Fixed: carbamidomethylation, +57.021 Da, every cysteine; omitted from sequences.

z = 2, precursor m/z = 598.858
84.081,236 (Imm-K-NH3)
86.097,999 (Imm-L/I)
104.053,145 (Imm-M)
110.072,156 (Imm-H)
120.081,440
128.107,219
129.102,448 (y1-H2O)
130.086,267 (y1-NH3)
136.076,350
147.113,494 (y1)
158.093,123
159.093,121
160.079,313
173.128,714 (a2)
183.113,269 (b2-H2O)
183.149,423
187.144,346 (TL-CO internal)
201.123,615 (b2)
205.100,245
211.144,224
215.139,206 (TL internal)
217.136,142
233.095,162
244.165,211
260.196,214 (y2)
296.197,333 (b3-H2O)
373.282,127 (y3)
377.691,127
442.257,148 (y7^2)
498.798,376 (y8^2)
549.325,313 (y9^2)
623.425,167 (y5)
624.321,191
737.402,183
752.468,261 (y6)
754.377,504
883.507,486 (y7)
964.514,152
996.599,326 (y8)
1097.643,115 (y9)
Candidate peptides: {"VTLMEHLLLK": 0.99}
Molecular formula: C55H97N13O14S
Calculated mass: 1195.6999 Da
Share of listed intensity explained: 65%
Bond coverage: 8 of 9
Measured neutral mass: 1195.701 Da
Residues the ladder does not order: H6-L7

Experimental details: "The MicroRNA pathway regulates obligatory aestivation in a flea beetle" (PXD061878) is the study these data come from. The sample material stems from Psylliodes chrysocephalus. Sample conditions: material: whole body, adult females (pool of 4). The sample was digested using trypsin. The instrument was Q Exactive, and the fragmentation method was HCD.